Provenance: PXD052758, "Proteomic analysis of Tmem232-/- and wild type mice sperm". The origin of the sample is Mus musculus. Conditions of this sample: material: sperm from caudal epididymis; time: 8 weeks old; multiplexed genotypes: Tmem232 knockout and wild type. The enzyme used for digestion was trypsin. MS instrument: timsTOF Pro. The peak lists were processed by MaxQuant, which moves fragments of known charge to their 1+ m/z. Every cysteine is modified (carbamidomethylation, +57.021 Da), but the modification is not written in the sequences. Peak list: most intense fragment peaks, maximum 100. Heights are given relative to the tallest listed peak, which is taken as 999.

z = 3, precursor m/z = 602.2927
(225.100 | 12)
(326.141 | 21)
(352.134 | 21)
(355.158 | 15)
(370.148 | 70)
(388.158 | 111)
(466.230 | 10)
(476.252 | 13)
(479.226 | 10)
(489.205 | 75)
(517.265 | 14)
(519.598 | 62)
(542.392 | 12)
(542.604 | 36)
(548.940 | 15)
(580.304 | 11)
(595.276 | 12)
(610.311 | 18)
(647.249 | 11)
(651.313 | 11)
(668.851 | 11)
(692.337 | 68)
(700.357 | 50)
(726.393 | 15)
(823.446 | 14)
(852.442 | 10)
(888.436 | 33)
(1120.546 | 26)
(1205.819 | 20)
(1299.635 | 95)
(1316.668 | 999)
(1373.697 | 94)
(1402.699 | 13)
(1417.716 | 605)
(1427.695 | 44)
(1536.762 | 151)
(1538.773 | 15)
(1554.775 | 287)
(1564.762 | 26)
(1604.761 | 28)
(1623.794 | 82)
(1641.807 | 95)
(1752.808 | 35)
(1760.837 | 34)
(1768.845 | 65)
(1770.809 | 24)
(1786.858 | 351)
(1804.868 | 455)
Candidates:
1. YSHTPVSQGRPEQYR | very strong
Precursor mass error: -5.0 ppm
Explained intensity: 76%
Bond coverage: 10 of 14
Protein's organism: Mus musculus
Fragment annotation:
internal PEQ: 355.158
b3-H2O: 370.148
b3: 388.158
b9 2+: 479.226
b4: 489.205
y8 2+: 517.265
y4: 595.276
y10 2+: 610.311
y5: 692.337
y12-H2O 2+: 700.357
y7-NH3: 888.436
y9: 1120.546
y11-NH3: 1299.635
y11: 1316.668
y12: 1417.716
y13-H2O: 1536.762
y13: 1554.775
y14-H2O: 1623.794
y14: 1641.807
p: 1804.868